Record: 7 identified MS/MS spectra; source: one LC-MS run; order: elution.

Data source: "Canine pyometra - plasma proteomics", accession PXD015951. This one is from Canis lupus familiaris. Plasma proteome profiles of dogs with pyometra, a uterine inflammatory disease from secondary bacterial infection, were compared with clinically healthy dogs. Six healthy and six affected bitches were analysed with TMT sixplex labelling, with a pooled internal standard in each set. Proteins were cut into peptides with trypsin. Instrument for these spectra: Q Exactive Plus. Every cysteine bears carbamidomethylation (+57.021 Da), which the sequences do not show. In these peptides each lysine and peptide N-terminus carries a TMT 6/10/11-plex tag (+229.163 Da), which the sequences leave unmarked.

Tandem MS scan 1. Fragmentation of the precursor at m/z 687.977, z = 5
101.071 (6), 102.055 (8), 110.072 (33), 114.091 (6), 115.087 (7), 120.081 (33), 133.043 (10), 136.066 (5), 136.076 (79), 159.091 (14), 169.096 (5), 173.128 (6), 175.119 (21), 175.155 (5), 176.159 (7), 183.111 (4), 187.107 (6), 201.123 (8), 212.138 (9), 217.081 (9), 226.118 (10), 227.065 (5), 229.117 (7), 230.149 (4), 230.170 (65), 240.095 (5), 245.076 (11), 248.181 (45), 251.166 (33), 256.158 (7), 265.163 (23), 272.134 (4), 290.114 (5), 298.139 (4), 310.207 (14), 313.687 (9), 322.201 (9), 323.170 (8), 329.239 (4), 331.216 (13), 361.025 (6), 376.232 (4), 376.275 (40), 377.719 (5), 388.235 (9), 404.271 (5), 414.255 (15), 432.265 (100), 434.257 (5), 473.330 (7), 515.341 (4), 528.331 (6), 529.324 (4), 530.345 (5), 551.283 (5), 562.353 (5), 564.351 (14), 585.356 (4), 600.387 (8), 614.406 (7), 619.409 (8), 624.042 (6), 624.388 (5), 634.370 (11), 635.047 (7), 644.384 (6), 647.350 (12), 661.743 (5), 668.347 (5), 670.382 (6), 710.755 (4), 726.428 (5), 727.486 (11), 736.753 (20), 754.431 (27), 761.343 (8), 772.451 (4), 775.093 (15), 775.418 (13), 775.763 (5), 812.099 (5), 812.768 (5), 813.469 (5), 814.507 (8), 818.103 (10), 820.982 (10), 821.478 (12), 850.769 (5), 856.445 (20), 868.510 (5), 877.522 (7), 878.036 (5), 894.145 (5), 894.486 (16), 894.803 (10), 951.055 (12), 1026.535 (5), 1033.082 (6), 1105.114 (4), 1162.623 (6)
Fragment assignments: b2 = 432.265, Imm-Y = 136.076, cleaved tag = 230.170, Imm-F = 120.081, b5 = 754.431, y1 = 175.119, y18+++ = 856.445, y15+++ = 736.753, y19+++ isotope = 894.486, b2-H2O = 414.255, y16+++ = 775.093, y3++ = 310.207, b1 = 331.216, y12++ = 951.055, y10++ isotope = 821.478, y12+++ = 634.370, y17+++ = 818.103, y10++ = 820.982, Imm-E = 102.055, internal PPQ = 323.170, y3 = 619.409, y11++ = 877.522, Imm-Q = 101.071, internal PPQLD = 551.283, a2 = 404.271, a5 = 726.428, y19+++ = 894.145, b3 = 529.324, y11+++ = 585.356
Leading candidate: TTPPQLDEDGSYFLYSKLSVDKSR as its M+2 isotope - almost certain
Theoretical neutral mass: 3432.8385 Da | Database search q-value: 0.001

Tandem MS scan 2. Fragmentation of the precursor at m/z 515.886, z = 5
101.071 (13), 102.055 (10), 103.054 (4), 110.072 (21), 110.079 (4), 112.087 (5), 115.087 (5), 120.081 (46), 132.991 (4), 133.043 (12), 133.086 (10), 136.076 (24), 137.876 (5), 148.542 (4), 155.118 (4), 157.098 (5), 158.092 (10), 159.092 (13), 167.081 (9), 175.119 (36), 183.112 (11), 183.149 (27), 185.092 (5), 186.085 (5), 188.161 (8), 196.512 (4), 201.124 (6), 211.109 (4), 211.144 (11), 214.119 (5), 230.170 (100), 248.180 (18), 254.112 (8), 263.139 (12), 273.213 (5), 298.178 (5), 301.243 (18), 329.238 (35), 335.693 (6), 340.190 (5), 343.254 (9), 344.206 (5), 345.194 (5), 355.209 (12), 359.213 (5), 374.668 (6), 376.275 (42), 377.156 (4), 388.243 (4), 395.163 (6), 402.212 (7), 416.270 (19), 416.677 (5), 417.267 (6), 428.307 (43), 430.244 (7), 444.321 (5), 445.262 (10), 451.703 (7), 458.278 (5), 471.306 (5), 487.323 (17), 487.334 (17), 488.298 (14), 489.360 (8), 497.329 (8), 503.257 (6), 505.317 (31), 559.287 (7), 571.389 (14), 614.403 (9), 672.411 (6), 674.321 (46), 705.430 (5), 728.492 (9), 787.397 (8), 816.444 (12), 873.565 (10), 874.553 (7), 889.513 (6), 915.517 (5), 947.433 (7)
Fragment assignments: cleaved tag = 230.170, b4 = 674.321, y1 = 376.275, y2 = 505.317, y2-NH3 = 488.298, Imm-Q = 101.071, Imm-C(cam) = 133.043, Imm-E = 102.055, y6++ = 445.262, b5 = 787.397, b6 = 947.433, b3 = 559.287, b2 = 430.244, y6 = 889.513, y4 = 705.430, b1 = 359.213
Leading candidate: EAEDICIGQVNILPSSIEK as its M+2 isotope - almost certain
Theoretical neutral mass: 2572.3824 Da | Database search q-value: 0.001 | Protein: Complement C3 (C3, A0A8C0NYP3)

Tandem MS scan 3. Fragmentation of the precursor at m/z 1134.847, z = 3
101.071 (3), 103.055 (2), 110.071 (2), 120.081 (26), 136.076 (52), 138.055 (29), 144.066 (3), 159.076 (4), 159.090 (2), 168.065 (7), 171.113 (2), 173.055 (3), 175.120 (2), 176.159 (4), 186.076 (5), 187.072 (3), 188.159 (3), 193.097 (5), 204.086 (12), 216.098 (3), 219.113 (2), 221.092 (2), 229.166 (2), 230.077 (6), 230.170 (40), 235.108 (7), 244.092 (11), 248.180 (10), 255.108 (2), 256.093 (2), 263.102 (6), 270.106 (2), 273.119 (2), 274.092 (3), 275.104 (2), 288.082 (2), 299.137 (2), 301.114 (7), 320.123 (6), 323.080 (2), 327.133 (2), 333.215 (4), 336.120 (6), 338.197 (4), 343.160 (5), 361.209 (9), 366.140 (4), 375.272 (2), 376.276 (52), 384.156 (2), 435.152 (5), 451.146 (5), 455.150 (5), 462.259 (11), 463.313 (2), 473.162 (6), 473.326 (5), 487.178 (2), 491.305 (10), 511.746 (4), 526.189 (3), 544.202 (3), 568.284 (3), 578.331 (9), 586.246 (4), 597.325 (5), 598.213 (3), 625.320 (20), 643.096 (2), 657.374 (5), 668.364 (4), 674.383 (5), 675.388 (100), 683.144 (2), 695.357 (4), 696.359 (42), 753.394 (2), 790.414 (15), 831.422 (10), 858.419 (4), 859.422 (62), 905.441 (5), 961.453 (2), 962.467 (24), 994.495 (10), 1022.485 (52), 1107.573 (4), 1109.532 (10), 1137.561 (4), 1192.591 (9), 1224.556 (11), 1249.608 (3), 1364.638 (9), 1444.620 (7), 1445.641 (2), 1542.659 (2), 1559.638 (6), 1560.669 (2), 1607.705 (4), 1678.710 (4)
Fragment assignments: b5 = 859.422, Imm-Y = 136.076, y1 = 376.276, b6 = 1022.485, b4 = 696.359, cleaved tag = 230.170, Imm-F = 120.081, b3 = 625.320, b2 = 462.259, internal GDA = 244.092, a6 = 994.495, y2 = 491.305, a5 = 831.422, y3 = 578.331, b8 = 1192.591, b10 = 1364.638, b1 = 361.209, internal YA = 235.108, internal GGDA = 301.114, internal GGD = 230.077, internal FDG = 320.123, internal FD = 263.102, internal DGY = 336.120, internal IGGD = 343.160, internal DGYD = 451.146, a3 = 597.325, internal GY-CO = 193.097, internal DFGD = 435.152, internal DA-CO = 159.076, a4 = 668.364, a1 = 333.215, internal DA = 187.072, b9 = 1249.608, internal GD = 173.055, internal GY = 221.092, internal AF = 219.113, internal GDD = 288.082, internal IG = 171.113, internal YY = 327.133, internal YY-CO = 299.137
Leading candidate: MTYAYYIGGDAGDAFDGYDFGDDP[Oxidation]SDK as its M+2 isotope - highly likely
Theoretical neutral mass: 3399.4807 Da | Protein: Fibrinogen gamma chain (FGG, A0A8P0TNR1)

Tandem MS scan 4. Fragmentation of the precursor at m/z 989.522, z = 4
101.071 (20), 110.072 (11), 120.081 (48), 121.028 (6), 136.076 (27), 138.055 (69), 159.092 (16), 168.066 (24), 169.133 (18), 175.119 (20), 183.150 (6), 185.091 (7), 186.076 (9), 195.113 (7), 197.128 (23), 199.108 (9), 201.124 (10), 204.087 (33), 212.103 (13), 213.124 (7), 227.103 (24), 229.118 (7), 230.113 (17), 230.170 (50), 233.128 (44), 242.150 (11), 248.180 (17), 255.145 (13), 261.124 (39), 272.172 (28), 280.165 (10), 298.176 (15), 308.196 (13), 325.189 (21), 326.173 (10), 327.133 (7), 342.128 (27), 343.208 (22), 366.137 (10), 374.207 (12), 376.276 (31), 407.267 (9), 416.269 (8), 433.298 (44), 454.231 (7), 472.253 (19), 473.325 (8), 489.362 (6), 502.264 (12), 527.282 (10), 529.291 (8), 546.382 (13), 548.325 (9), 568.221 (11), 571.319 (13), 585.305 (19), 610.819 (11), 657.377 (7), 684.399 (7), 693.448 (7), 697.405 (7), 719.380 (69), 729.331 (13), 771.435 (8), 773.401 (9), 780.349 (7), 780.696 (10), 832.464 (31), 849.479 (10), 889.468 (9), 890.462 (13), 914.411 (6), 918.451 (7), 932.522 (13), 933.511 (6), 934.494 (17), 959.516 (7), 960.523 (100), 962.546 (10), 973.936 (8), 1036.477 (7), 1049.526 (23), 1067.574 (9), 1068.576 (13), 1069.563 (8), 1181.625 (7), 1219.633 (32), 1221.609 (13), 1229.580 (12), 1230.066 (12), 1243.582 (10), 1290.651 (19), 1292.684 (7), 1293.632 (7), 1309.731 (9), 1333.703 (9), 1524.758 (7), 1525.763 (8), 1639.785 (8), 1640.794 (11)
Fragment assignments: b7 = 960.523, b5 = 719.380, cleaved tag = 230.170, Imm-F = 120.081, y11 = 1219.633, b6 = 832.464, y2 = 272.172, Imm-Y = 136.076, y9 = 1049.526, y3 = 343.208, y1 = 175.119, Imm-Q = 101.071, y12 = 1290.651, y4 = 472.253, y8 = 934.494, internal PVT = 298.176, a7 = 932.522, y2-NH3 = 255.145, y5 = 571.319, internal LQPY = 502.264, internal PYL = 374.207, y15 isotope = 1640.794, internal AGI = 242.150, internal PVT-H2O = 280.165, internal PVTTQ = 527.282, b10 = 1333.703, y15 = 1639.785, y7 = 771.435, y14 isotope = 1525.763, b2 = 416.269, internal DLQP = 454.231, y14 = 1524.758, y6 = 684.399
Leading candidate: SVTSDLQPYLQTLPVTTQIDSFAGIDYSLVEAPR as its M+1 isotope - highly likely
Theoretical neutral mass: 3953.0513 Da | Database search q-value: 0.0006 | Protein: Lipopolysaccharide-binding protein (LBP, A0A8C0T6S1)

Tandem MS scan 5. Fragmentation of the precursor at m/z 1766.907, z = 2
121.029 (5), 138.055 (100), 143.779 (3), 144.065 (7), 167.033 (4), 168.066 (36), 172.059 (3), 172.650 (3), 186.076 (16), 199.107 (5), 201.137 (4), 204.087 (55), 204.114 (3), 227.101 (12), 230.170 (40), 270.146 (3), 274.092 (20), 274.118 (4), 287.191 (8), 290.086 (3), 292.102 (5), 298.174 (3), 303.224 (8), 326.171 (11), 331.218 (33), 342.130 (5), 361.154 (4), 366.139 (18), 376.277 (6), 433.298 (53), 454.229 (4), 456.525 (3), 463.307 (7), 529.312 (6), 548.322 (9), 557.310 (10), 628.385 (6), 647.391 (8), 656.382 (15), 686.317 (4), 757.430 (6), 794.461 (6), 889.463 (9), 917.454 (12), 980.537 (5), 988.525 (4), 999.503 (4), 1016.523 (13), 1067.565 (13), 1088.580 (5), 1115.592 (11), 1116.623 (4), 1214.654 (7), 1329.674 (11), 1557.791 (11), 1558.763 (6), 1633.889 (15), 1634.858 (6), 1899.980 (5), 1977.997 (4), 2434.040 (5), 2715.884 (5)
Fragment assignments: y2 = 433.298, cleaved tag = 230.170, b1 = 331.218, b4 = 656.382, y12 = 1633.889, b7 = 1016.523, y7 = 1067.565, b6 = 917.454, b12 = 1557.791, internal PEV = 326.171, b8 = 1115.592, b10 = 1329.674, b3 = 557.310, a6 = 889.463, y3 = 548.322, a1 = 303.224, y4 = 647.391, b9 = 1214.654, y5 = 794.461, y1 = 376.277, a3 = 529.312, b5 = 757.430, a4 = 628.385, y6 = 980.537, internal DPE = 342.130, internal VTC = 361.154, internal PEVQ = 454.229, b16-H2O = 1977.997, a7 = 988.525, internal PEVTCV = 686.317
Leading candidate: TPEVTCVVVDLDPEDPEVQISWFVDGK as its M+1 isotope - almost certain
Theoretical neutral mass: 3530.7896 Da | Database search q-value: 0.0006

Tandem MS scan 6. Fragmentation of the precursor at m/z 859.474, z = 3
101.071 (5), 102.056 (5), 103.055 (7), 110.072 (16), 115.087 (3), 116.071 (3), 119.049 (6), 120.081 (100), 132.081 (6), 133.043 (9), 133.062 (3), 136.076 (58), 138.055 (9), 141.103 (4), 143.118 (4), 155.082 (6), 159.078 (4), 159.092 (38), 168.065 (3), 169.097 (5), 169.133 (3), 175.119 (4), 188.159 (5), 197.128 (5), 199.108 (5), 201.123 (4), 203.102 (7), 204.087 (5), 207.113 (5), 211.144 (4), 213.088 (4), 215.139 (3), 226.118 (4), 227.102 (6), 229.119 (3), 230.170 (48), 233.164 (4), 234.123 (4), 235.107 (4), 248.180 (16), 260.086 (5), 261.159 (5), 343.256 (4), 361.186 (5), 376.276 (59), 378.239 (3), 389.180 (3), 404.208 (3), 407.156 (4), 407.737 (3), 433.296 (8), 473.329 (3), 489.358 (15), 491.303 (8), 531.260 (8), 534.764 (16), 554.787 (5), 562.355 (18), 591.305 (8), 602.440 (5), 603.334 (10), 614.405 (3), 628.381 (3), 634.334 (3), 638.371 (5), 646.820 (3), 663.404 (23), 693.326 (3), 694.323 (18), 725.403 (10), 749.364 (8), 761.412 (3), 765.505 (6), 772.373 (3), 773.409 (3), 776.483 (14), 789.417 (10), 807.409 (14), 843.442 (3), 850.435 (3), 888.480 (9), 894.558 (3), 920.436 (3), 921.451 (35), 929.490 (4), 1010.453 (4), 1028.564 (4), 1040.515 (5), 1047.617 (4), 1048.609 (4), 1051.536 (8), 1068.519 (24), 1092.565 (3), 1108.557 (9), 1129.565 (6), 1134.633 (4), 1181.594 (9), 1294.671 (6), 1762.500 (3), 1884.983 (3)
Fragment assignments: Imm-F = 120.081, y1 = 376.276, Imm-Y = 136.076, cleaved tag = 230.170, Imm-W = 159.092, b6 = 921.451, b7 = 1068.519, y3 = 663.404, y2 = 562.355, b4 = 694.323, y4 = 776.483, b5 = 807.409, b8 = 1181.594, b3 = 531.260, internal FI = 261.159, internal FS-CO = 207.113, internal SGD = 260.086, Imm-E = 102.056, internal IT-H2O = 197.128, internal FI-CO = 233.164, internal FSGD = 407.156, y8 = 1134.633, internal FS = 235.107, internal IT = 215.139
Leading candidate: GEDYLNFILFSGDVITWK as its M+1 isotope - highly likely
Theoretical neutral mass: 2574.3776 Da | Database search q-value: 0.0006 | Protein: Inter-alpha-trypsin inhibitor heavy chain H3 (ITIH3, A0A8P0SJ97)

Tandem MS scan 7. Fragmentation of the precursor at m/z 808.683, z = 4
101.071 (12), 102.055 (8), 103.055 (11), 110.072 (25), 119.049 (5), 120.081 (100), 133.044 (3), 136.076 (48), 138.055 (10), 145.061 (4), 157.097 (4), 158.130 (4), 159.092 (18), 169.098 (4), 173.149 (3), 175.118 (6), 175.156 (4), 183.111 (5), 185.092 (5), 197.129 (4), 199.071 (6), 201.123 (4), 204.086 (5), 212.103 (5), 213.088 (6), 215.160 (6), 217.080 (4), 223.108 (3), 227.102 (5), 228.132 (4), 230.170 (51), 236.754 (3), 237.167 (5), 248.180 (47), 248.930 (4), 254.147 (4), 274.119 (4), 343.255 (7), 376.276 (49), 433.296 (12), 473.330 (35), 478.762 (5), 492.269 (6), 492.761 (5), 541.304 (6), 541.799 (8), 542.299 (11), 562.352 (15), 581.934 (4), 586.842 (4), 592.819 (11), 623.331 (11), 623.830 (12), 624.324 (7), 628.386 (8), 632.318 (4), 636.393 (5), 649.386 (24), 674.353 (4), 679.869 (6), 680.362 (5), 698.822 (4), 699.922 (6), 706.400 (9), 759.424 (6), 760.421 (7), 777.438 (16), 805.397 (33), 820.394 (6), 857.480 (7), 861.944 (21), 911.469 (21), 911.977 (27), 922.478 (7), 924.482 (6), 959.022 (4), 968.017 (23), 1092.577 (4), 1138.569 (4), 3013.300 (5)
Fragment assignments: Imm-F = 120.081, cleaved tag = 230.170, y1 = 376.276, Imm-Y = 136.076, b12++ = 805.397, b14++ isotope = 911.977, y3 = 649.386, b15++ = 968.017, b14++ = 911.469, b13++ = 861.944, Imm-W = 159.092, y4 = 777.438, y2 = 562.352, Imm-Q = 101.071, b9++ = 592.819, b4 = 628.386, Imm-E = 102.055, b1 = 343.255, y4-NH3 = 760.421, internal SE-H2O = 199.071, b5 = 759.424, y7 = 1092.577, internal SW = 274.119, internal VQ = 228.132, b15-H2O++ = 959.022, internal GS = 145.061, b10++ = 674.353, internal SE = 217.080
Leading candidate: ILGDMRPGDYFDLVLFGSEVQSWK as its M+1 isotope - almost certain
Theoretical neutral mass: 3229.6888 Da | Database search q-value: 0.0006 | Protein: Inter-alpha-trypsin inhibitor heavy chain H1 (ITIH1, A0A8I3Q1V1)